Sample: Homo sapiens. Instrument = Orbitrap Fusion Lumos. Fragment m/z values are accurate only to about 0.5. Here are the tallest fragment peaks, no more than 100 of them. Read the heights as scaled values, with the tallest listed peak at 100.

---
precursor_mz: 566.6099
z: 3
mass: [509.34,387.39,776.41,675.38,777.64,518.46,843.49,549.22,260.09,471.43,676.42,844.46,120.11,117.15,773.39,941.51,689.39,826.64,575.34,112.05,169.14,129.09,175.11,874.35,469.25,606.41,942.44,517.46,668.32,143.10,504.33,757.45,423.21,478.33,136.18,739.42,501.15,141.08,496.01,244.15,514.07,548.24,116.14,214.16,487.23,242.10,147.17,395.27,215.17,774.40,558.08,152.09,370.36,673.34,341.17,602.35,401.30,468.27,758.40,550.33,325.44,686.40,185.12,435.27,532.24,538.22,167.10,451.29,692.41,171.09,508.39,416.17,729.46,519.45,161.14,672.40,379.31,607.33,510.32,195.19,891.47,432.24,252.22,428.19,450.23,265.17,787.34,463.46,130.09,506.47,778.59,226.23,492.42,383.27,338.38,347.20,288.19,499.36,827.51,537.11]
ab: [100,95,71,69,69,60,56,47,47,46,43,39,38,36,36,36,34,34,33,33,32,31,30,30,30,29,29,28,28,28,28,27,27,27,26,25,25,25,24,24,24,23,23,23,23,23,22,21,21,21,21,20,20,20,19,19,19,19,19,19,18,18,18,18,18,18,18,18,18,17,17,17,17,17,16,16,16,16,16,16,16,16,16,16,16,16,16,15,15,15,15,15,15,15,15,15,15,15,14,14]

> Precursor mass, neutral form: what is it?
That works out to 1696.808 Da: (m/z − 1.00728) × 3.

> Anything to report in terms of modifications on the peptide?
Yes, it carries phosphorylation on S12.

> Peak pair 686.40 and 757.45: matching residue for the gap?
gap=71.05; residue=alanine (A); residue mass=71.04

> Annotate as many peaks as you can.
m/z 147.17: y1 +K
m/z 509.34: y5
m/z 773.39: y7 +PS(ph)
m/z 387.39: y7 2+
m/z 941.51: y9 +PA
m/z 471.43: y9 2+
m/z 171.09: b2 +IG
m/z 401.30: b4 +TE
m/z 686.40: b7 +PST
m/z 757.45: b8 +A
m/z 379.31: b8 2+
m/z 463.46: b10 2+ +PA
m/z 692.41: b14 2+
m/z 776.41: b16 2+ +AP
m/z 226.23: y2-H2O
m/z 395.27: y4-NH3
m/z 675.38: y7-H3PO4
m/z 383.27: b4-H2O
m/z 739.42: b8-H2O
m/z 244.15: y2 or a3
m/z 510.32: y5 13C
m/z 774.40: y7 13C

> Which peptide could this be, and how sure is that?
IGTEPSTAPAPS(ph)PPAPK
Conf.: confident, 99%

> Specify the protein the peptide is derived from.
CRACD-like protein (CRACDL, Q6NV74), residues 479 to 495.

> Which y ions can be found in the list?
y1, y5, y7 and y9.